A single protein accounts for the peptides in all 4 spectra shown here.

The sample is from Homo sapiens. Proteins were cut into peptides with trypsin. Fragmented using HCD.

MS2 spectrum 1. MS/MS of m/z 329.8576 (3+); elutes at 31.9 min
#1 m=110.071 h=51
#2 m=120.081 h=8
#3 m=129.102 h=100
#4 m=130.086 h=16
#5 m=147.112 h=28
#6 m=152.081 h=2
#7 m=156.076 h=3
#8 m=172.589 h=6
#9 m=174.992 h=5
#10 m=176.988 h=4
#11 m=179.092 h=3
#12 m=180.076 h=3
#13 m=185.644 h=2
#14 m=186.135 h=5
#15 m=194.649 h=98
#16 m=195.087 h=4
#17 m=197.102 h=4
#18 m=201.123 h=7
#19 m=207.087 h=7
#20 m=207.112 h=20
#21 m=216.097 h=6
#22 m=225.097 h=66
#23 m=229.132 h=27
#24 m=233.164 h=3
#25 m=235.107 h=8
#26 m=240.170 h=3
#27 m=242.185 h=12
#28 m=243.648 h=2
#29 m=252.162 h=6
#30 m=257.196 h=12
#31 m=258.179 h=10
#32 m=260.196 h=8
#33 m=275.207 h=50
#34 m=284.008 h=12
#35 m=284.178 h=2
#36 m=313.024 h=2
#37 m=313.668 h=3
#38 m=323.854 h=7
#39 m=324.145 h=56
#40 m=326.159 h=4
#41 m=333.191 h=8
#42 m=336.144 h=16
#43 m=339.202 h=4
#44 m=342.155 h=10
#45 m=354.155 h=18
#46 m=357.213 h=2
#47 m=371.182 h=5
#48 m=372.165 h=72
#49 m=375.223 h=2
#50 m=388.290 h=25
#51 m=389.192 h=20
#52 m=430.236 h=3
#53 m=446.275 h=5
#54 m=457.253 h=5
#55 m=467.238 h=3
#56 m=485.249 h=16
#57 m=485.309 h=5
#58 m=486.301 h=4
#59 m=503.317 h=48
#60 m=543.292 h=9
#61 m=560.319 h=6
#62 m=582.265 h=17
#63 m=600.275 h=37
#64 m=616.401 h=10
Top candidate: HSFIDLKK, 0.99
Fragment annotation: 129.102: y1-H2O, 194.649: y3++, 372.165: b3, 225.097: b2, 110.071: H immonium, 275.207: y2, 503.317: y4, 600.275: b5, 147.112: y1, 388.290: y3, 207.112: int SF-CO, 354.155: b3-H2O, 582.265: b5-H2O, 130.086: y1-NH3, 485.249: b4, 257.196: y2-H2O, 242.185: int LK, 616.401: y5, 258.179: y2-NH3, 235.107: int SF, 120.081: F immonium, 207.087: b2-H2O, 323.854: precursor-H2O+++, 252.162: y4++, 485.309: y4-H2O, 457.253: a4, 186.135: y3-NH3++, 197.102: a2, 467.238: b4-H2O, 357.213: int DLK, 243.648: y4-NH3++

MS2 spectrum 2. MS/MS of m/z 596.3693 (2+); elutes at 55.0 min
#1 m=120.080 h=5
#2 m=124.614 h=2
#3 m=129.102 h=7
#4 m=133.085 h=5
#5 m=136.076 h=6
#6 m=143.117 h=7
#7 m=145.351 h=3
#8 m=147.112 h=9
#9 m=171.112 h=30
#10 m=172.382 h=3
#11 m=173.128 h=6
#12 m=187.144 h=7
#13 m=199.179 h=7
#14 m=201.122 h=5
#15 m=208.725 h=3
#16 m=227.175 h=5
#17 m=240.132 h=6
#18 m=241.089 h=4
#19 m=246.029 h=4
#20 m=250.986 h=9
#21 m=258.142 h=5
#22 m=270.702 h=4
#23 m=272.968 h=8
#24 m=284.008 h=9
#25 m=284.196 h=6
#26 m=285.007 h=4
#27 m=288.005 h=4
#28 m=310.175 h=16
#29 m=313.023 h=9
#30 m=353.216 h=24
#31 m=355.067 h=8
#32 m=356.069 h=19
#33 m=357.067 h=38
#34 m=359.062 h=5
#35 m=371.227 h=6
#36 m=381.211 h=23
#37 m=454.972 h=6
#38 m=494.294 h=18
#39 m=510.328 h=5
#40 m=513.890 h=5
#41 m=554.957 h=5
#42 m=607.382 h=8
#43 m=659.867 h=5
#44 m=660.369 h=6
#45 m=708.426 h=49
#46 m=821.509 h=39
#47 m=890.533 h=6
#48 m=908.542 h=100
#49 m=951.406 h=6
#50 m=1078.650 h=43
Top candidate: LGLSLTIIAYK, 0.99
Fragment annotation: 908.542: y8, 708.426: y6, 1078.650: y10, 821.509: y7, 171.112: b2, 353.216: b4-H2O, 381.211: y3, 494.294: y4, 310.175: y2, 147.112: y1, 607.382: y5, 129.102: y1-H2O, 199.179: int II-CO, 143.117: a2, 284.196: b3, 890.533: y8-H2O, 136.076: Y immonium, 371.227: b4, 173.128: int LS-CO, 240.132: int GLS-H2O, 201.122: int LS, 227.175: int II, 258.142: int GLS

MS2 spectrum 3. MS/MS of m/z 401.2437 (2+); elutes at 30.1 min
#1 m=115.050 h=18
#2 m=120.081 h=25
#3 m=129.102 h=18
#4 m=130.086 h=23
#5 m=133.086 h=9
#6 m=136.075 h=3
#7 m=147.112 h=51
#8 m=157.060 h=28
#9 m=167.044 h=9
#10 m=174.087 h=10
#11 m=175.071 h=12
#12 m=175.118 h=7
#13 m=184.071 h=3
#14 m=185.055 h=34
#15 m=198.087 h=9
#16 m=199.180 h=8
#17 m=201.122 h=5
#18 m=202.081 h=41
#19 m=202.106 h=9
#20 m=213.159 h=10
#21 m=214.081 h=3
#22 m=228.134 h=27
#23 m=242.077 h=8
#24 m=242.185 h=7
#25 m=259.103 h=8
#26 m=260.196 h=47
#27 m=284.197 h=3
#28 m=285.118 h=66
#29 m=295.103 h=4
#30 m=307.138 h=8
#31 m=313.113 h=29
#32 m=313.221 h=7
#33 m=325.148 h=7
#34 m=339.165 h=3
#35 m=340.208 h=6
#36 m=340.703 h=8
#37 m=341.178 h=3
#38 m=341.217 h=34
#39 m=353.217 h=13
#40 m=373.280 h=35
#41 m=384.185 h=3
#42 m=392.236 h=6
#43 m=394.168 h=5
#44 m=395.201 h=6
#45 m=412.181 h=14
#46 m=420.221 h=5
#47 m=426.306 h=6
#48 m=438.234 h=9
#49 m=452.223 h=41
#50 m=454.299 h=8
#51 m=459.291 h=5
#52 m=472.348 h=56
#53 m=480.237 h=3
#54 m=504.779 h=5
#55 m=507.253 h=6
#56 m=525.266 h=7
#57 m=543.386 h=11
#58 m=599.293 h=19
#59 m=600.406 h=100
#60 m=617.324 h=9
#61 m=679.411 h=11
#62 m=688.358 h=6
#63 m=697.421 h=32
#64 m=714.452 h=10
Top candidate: SNGAVLIK, 0.99
Fragment annotation: 600.406: y6, 472.348: y4, 147.112: y1, 260.196: y2, 202.081: b2, 373.280: y3, 185.055: b2-NH3, 341.217: int GAVL, 697.421: y7-NH3, 313.113: b4-NH3, 228.134: int GAV, 130.086: y1-NH3, 129.102: y1-H2O, 412.181: b5-NH3, 543.386: y5, 213.159: int VL, 714.452: y7, 174.087: a2, 242.077: b3-NH3, 259.103: b3, 525.266: b6-NH3, 242.185: y2-H2O, 392.236: precursor-H2O++, 284.197: int AVL, 184.071: b2-H2O

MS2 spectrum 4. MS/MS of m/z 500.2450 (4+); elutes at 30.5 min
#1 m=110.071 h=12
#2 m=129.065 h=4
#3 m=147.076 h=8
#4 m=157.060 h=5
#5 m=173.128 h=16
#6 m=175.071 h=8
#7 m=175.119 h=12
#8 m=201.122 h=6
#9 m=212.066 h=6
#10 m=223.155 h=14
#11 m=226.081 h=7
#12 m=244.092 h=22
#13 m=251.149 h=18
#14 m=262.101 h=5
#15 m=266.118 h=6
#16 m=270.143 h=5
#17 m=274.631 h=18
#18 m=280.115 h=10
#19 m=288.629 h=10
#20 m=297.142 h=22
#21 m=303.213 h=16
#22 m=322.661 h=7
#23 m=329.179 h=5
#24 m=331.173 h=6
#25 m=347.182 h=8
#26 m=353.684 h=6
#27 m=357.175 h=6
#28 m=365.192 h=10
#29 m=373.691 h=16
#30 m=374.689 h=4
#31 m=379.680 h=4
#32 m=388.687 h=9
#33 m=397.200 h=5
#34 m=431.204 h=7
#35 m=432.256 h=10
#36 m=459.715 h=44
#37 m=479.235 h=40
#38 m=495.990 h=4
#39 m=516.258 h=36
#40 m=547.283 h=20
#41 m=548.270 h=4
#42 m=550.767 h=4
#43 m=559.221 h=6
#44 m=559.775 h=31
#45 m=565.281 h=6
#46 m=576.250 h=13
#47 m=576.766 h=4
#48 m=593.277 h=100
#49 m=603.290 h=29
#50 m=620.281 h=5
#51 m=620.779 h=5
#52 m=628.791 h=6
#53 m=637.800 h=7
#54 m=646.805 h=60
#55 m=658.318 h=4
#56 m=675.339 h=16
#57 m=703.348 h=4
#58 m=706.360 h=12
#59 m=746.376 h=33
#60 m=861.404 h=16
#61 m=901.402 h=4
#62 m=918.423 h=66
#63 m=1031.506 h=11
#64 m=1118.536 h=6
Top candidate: HINNNLSSSLGDAQDEKR, 0.99
Fragment annotation: 593.277: b5, 918.423: y8, 646.805: y12++, 459.715: y8++, 479.235: b4, 516.258: y9++, 746.376: y6, 559.775: y10++, 603.290: y11++, 244.092: int QD, 297.142: b5++, 547.283: y4, 251.149: b2, 861.404: y7, 675.339: y5, 373.691: y6++, 303.213: y2, 173.128: int LS-CO, 223.155: a2, 576.250: b5-NH3, 110.071: H immonium, 175.119: y1, 706.360: b6, 1031.506: y9, 288.629: b5-NH3++, 432.256: y3, 365.192: b3, 388.687: b7-NH3++, 175.071: int SS, 347.182: b3-H2O, 147.076: int SS-CO, 637.800: y12-H2O++, 431.204: y7++, 357.175: int LGDA, 565.281: a5, 1118.536: y10, 353.684: b6++, 201.122: int LS, 157.060: int SS-H2O, 397.200: b7++, 262.101: int SSS, 703.348: y13++, 495.990: precursor-NH3++++, 550.767: y10-H2O++, 901.402: y8-NH3, 658.318: y5-NH3

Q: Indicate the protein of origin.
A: Protein FAM171B (FAM171B, Q6P995).

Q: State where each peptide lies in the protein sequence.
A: SNGAVLIK (119-126), LGLSLTIIAYK (131-141), HINNNLSSSLGDAQDEKR (496-513), HSFIDLKK (687-694).

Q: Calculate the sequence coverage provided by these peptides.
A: Of 826 residues, they cover 45 (5%).